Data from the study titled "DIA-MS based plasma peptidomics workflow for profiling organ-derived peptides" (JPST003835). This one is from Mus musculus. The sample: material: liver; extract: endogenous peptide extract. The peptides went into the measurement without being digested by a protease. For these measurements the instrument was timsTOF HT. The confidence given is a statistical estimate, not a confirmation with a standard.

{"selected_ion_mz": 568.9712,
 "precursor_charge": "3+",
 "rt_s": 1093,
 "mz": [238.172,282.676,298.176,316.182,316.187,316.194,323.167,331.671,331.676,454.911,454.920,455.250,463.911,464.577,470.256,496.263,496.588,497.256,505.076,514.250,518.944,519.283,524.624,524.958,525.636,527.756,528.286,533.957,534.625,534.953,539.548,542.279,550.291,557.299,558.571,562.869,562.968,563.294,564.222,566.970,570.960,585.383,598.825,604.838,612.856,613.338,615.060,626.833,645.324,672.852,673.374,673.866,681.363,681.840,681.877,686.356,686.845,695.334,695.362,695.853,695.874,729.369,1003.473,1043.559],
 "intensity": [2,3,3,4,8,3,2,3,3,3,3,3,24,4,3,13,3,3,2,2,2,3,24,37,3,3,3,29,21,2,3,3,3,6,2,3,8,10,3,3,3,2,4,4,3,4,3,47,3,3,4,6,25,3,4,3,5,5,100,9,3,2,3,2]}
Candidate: HRRPDLYGSLGHPLS
Probability correct: 0.60
Measured neutral mass: 1703.892 Da
Identified fragments: 298.176 is y3-H2O+ | 316.187 is y3+ | 323.167 is b5-NH3++ | 331.676 is b5++ | 562.968 is parent-H2O+++ | 563.294 is parent-NH3+++ | 626.833 is b11++ | 645.324 is b5-NH3+ | 686.356 is b12-H2O++ | 686.845 is b12-NH3++ | 695.362 is b12++ | 1043.559 is y10+